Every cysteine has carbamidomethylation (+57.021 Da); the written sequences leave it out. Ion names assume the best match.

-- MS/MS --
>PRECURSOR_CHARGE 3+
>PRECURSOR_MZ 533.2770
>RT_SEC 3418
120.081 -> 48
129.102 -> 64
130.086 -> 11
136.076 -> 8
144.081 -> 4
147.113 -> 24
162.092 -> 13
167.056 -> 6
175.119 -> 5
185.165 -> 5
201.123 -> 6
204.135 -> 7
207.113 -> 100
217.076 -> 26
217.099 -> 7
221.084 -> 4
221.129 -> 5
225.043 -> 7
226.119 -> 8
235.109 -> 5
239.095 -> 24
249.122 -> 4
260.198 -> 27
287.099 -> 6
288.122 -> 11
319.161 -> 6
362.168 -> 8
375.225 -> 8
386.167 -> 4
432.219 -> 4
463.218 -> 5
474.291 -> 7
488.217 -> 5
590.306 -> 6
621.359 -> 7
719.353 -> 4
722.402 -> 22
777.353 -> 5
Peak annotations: a2 (207.113), y1-H2O (129.102), immonium F (120.081), y2 (260.198), y1 (147.113), y6 (722.402), y1-NH3 (130.086), y3 (375.225), b2-H2O (217.099), y5 (621.359), y4 (474.291), internal VT (201.123), b7 (777.353), internal TF-CO (221.129), internal TFVD (463.218), b2 (235.109), internal TF (249.122)
Likeliest peptide: SFGDKNQVTFVDIK (secure)
Modifications: none; Molecular formula: C72H112N18O23; Precursor error: -3.5 ppm; Share of listed intensity explained: 68%; Bond coverage: 8 of 13; Observed mass: 1596.809 Da; Order not fixed by the main ion series: S1-F2, G3-Q7

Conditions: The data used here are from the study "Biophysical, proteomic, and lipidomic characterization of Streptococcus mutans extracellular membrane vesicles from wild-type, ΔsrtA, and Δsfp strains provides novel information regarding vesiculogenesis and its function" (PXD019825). The origin of the sample is Streptococcus mutans serotype C. Experimental condition: material: cytoplasmic membrane; medium: Terleckyj defined medium; genotype: sfp deletion. The protease here was trypsin. Measured on Q Exactive HF.